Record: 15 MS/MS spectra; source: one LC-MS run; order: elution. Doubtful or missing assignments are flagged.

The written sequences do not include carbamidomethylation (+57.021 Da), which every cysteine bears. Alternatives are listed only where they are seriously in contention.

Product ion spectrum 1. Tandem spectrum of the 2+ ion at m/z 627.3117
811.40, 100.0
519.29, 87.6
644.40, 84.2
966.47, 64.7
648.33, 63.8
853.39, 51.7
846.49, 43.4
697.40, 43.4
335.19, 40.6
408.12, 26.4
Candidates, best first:
  MEM(+15.99)TTPVITSK (60%)
  M(+15.99)EMTTPVITSK (30%)
Positional isomers that this scan does not fully resolve.
Labelled peaks, assuming the first: {"335.19": "y(3)", "644.40": "y(6)", "846.49": "y(8)", "408.12": "b(3)"}

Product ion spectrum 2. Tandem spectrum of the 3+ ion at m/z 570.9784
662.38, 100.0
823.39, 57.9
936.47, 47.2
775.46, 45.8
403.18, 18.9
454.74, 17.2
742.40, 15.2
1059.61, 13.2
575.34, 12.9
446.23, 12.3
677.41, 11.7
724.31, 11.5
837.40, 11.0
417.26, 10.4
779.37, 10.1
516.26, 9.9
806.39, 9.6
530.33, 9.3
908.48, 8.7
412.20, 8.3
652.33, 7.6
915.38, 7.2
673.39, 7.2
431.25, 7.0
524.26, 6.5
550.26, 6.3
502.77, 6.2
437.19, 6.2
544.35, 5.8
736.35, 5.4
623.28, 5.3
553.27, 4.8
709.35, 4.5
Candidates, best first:
  VTWHQGNLLSSDLLK (99%)
Labelled peaks: {"575.34": "y(5)", "662.38": "y(6)", "775.46": "y(7)", "1059.61": "y(10)", "524.26": "b(4)", "652.33": "b(5)", "709.35": "b(6)", "823.39": "b(7)", "412.20": "b(7)²⁺", "936.47": "b(8)", "403.18": "b(7)-H2O²⁺", "908.48": "a(8)", "437.19": "internal HQGN"}

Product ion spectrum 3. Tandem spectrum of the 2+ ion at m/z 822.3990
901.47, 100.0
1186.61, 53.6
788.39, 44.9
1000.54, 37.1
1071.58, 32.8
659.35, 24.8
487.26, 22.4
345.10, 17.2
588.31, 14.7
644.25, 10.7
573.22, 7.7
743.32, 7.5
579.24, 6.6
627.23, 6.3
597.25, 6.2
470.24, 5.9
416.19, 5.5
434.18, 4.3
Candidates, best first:
  NDDLDAVLEATPQSR (99%)
Labelled peaks: {"487.26": "y(4)", "588.31": "y(5)", "659.35": "y(6)", "788.39": "y(7)", "901.47": "y(8)", "1000.54": "y(9)", "1071.58": "y(10)", "1186.61": "y(11)", "573.22": "b(5)", "644.25": "b(6)", "743.32": "b(7)", "470.24": "y(4)-NH3", "627.23": "b(6)-NH3"}

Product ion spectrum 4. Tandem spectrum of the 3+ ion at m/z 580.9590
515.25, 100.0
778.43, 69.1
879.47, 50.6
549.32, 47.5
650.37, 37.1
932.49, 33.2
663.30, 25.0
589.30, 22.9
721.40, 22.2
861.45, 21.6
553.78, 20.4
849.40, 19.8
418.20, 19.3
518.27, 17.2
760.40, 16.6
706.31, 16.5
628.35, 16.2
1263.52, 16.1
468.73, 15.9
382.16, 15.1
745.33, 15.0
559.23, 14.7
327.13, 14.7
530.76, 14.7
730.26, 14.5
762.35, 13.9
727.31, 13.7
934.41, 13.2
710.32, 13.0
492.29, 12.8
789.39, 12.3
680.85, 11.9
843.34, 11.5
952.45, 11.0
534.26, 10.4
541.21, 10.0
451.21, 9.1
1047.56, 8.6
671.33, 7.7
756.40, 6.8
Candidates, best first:
  ESQMTVSVTGATGFIGR (90%)
Labelled peaks: {"492.29": "y(4)", "549.32": "y(5)", "650.37": "y(6)", "721.40": "y(7)", "778.43": "y(8)", "879.47": "y(9)", "1047.56": "y(11)-H2O", "559.23": "b(5)-H2O", "745.33": "b(7)-H2O"}

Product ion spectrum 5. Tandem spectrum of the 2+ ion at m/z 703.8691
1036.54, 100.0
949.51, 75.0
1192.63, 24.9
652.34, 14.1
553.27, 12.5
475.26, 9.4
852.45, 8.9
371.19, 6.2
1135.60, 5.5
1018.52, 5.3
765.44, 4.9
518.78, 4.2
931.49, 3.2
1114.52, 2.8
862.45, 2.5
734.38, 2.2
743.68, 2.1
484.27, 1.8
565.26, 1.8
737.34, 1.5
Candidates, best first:
  DVGVSPSIVGSFSR (99%)
Labelled peaks: {"553.27": "y(5)", "652.34": "y(6)", "765.44": "y(7)", "852.45": "y(8)", "949.51": "y(9)", "475.26": "y(9)²⁺", "1036.54": "y(10)", "518.78": "y(10)²⁺", "1135.60": "y(11)", "1192.63": "y(12)", "371.19": "b(4)", "931.49": "y(9)-H2O", "1018.52": "y(10)-H2O"}

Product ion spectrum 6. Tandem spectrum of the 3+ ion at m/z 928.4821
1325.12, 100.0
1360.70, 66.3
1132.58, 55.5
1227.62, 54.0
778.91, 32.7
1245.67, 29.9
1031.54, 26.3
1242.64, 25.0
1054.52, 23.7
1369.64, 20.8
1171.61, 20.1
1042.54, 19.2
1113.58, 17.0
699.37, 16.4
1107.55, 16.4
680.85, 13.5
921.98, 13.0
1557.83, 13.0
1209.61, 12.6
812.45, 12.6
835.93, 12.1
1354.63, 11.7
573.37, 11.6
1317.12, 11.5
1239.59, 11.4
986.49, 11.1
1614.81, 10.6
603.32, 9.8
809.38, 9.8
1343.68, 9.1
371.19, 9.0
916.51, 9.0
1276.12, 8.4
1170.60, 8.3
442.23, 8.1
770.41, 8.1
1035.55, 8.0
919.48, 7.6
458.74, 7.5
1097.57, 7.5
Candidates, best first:
  AEVAAKELETAGGPVDLTDDLDKLQGK (99%)
Labelled peaks: {"573.37": "y(5)", "916.51": "y(8)", "1031.54": "y(9)", "1132.58": "y(10)", "1245.67": "y(11)", "1360.70": "y(12)", "680.85": "y(12)²⁺", "778.91": "y(14)²⁺", "835.93": "y(16)²⁺", "921.98": "y(18)²⁺", "986.49": "y(19)²⁺", "1107.55": "y(21)²⁺", "1171.61": "y(22)²⁺", "1242.64": "y(24)²⁺", "371.19": "b(4)", "442.23": "b(5)", "699.37": "b(7)", "812.45": "b(8)", "1042.54": "b(10)", "1113.58": "b(11)", "1170.60": "b(12)", "1227.62": "b(13)", "1343.68": "y(12)-NH3", "770.41": "y(14)-NH3²⁺", "1209.61": "b(13)-H2O"}

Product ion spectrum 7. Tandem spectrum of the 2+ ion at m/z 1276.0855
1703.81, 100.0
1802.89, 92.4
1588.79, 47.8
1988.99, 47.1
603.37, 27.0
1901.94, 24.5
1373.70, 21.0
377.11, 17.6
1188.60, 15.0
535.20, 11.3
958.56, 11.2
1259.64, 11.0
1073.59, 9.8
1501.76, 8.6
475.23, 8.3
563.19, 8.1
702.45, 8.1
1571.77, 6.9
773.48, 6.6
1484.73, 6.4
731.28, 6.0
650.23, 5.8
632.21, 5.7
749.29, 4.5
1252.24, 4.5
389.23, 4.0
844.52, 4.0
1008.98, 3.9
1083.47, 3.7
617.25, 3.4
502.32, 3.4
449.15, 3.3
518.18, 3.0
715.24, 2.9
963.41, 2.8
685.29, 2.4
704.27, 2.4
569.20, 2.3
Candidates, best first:
  NM(+15.99)DWSVVDSQNADDNAAVTLELK (99%)
Labelled peaks: {"502.32": "y(4)", "603.37": "y(5)", "702.45": "y(6)", "773.48": "y(7)", "844.52": "y(8)", "958.56": "y(9)", "1073.59": "y(10)", "1188.60": "y(11)", "1259.64": "y(12)", "1373.70": "y(13)", "1501.76": "y(14)", "1588.79": "y(15)", "1703.81": "y(16)", "1802.89": "y(17)", "1901.94": "y(18)", "1988.99": "y(19)", "377.11": "b(3)", "563.19": "b(4)", "650.23": "b(5)", "749.29": "b(6)", "963.41": "b(8)", "1484.73": "y(14)-NH3", "1571.77": "y(15)-NH3", "632.21": "b(5)-H2O", "731.28": "b(6)-H2O", "535.20": "a(4)", "449.15": "internal M(+15.99)DW"}

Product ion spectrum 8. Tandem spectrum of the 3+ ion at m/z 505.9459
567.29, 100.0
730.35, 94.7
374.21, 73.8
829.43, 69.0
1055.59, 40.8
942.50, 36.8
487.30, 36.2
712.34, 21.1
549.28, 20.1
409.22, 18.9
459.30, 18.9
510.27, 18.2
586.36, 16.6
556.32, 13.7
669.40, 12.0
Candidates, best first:
  TVPYLIVYGTAYR (99%)
Labelled peaks: {"409.22": "y(3)", "510.27": "y(4)", "567.29": "y(5)", "730.35": "y(6)", "829.43": "y(7)", "942.50": "y(8)", "1055.59": "y(9)", "549.28": "y(5)-H2O", "712.34": "y(6)-H2O", "556.32": "b(5)-H2O", "669.40": "b(6)-H2O", "586.36": "internal PYLIV"}

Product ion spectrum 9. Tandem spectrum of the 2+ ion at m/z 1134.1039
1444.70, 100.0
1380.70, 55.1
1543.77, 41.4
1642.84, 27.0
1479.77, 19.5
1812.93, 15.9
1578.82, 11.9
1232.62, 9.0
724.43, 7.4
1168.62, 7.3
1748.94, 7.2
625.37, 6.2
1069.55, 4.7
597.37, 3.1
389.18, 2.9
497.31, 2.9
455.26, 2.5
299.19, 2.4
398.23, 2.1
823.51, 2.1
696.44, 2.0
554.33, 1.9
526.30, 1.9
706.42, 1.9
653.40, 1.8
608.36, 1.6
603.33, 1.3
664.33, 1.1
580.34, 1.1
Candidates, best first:
  AVGVQGLVVPDVPLEETEM(+15.99)LR (90%)
Labelled peaks: {"1232.62": "y(10)", "1444.70": "y(12)", "1543.77": "y(13)", "1642.84": "y(14)", "1812.93": "y(16)", "455.26": "b(5)", "625.37": "b(7)", "724.43": "b(8)", "823.51": "b(9)", "1069.55": "y(9)-CH4SO", "1168.62": "y(10)-CH4SO", "1380.70": "y(12)-CH4SO", "1479.77": "y(13)-CH4SO", "1748.94": "y(16)-CH4SO", "706.42": "b(8)-H2O", "597.37": "a(7)", "696.44": "a(8)"}

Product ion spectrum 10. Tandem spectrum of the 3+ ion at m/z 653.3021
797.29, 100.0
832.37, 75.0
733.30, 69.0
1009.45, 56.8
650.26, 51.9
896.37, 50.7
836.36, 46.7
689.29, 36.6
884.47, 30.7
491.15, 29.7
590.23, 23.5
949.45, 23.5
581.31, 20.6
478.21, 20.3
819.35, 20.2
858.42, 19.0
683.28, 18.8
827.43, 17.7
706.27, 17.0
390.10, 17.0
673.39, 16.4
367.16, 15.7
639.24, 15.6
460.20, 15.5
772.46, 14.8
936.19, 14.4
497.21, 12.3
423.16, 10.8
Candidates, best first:
  TCNDVVFLLVM(+15.99)GDESDK (99%)
Labelled peaks: {"478.21": "y(4)", "650.26": "y(6)", "797.29": "y(7)", "896.37": "y(8)", "1009.45": "y(9)", "491.15": "b(4)", "590.23": "b(5)", "689.29": "b(6)", "836.36": "b(7)", "949.45": "b(8)", "460.20": "y(4)-H2O", "733.30": "y(7)-CH4SO", "832.37": "y(8)-CH4SO", "819.35": "b(7)-NH3", "390.10": "internal CND"}

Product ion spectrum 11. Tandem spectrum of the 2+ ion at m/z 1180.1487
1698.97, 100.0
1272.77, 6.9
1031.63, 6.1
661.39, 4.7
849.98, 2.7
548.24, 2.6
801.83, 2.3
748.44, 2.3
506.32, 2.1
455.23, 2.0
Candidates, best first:
  STSASGGLPSELQLGLLSPLYLR (60%)
  something unlisted (40%)
Labelled peaks: {"748.44": "y(6)", "1031.63": "y(9)", "1272.77": "y(11)", "1698.97": "y(15)", "849.98": "y(15)²⁺", "548.24": "b(7)"}

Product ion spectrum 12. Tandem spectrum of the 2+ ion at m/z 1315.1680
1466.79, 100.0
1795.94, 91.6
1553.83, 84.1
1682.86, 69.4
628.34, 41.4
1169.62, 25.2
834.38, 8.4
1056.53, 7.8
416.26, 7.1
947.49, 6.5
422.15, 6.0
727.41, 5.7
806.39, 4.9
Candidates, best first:
  EEYLEGLLESPTVIEEAVPDQLR (90%)
Labelled peaks: {"416.26": "y(3)", "628.34": "y(5)", "727.41": "y(6)", "1056.53": "y(9)", "1169.62": "y(10)", "1466.79": "y(13)", "1553.83": "y(14)", "1682.86": "y(15)", "1795.94": "y(16)", "422.15": "b(3)", "834.38": "b(7)", "947.49": "b(8)", "806.39": "a(7)"}

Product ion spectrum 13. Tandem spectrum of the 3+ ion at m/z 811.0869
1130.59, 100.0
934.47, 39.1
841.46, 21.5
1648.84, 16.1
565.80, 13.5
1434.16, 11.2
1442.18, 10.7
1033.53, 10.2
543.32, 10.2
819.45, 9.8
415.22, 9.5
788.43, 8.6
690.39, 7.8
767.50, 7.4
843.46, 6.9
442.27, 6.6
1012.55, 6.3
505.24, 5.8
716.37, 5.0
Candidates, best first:
  LFDELGIVAEDVPVDEFTPLGR (90%)
Labelled peaks: {"442.27": "y(4)", "543.32": "y(5)", "690.39": "y(6)", "819.45": "y(7)", "934.47": "y(8)", "1033.53": "y(9)", "1130.59": "y(10)", "565.80": "y(10)²⁺", "505.24": "b(4)", "788.43": "b(7)"}

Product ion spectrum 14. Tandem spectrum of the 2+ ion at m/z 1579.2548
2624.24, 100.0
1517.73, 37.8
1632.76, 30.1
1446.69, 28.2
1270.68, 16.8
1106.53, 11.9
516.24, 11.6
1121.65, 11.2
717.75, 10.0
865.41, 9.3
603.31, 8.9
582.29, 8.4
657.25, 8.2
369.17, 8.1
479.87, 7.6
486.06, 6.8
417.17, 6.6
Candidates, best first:
  DAVTFPGFVDTVYLDAPNELQFDNGLGDK (60%)
  something unlisted (40%)
Labelled peaks: {"603.31": "y(6)", "865.41": "y(8)", "1446.69": "y(13)", "1517.73": "y(14)", "1632.76": "y(15)", "2624.24": "y(24)", "369.17": "b(4)-H2O", "516.24": "b(5)-H2O", "582.29": "internal PNELQ"}

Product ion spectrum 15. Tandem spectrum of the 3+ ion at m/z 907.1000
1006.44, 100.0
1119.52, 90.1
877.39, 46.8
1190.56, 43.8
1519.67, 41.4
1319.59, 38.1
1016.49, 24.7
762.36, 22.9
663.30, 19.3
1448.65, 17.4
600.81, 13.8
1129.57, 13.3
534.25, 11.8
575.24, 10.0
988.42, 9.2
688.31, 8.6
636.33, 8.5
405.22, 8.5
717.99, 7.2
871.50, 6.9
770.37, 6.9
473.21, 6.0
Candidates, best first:
  ATDTGEIGSALLAAEEAIEDVEETER (99%)
Labelled peaks: {"405.22": "y(3)", "534.25": "y(4)", "663.30": "y(5)", "762.36": "y(6)", "877.39": "y(7)", "1006.44": "y(8)", "1119.52": "y(9)", "1190.56": "y(10)", "1319.59": "y(11)", "1448.65": "y(12)", "1519.67": "y(13)", "575.24": "b(6)", "688.31": "b(7)", "1016.49": "b(11)", "1129.57": "b(12)", "988.42": "y(8)-H2O"}

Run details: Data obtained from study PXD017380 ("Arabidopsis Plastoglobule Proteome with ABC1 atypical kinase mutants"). In terms of species, the sample is from Arabidopsis thaliana. Sample conditions: strain: Col-0; time: 2.5 weeks growth; medium: soil, 16 hour photoperiod. The digest was prepared with trypsin. Spectra from Q Exactive.